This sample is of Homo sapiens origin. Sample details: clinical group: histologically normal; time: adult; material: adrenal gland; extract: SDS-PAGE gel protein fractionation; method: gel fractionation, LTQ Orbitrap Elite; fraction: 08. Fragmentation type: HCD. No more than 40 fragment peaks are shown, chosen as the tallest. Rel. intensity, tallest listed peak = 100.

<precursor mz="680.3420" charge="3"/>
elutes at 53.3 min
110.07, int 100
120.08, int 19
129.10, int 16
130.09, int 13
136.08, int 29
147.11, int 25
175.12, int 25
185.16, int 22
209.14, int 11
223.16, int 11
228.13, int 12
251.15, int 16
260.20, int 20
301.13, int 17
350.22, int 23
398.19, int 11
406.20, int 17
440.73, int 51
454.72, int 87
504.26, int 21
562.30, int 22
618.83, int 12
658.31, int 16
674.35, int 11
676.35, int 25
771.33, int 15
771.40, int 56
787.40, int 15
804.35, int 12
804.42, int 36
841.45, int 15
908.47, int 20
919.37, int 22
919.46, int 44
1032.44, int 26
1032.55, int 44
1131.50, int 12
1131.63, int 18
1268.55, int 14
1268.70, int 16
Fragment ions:
110.07  immonium H
136.08  immonium Y
175.12  y1
350.22  int. IHV
454.72  b7++
504.26  b8++
562.30  y5
674.35  p-H2O+++
Suggested sequence: PPYHYIHVLDQNSNVSR
Estimated probability: 0.90
Theoretical neutral mass: 2038.0021 Da
Error: +1.0 ppm
Explained intensity: 32%
Bond coverage: 4 of 16
Source protein: Major vault protein (MVP, Q14764)
Position in protein: 11-27
Protein's organism: Homo sapiens
Observed mass: 2038.004 Da
Order taken from the database: P1-H7, L9-N12, S13-S16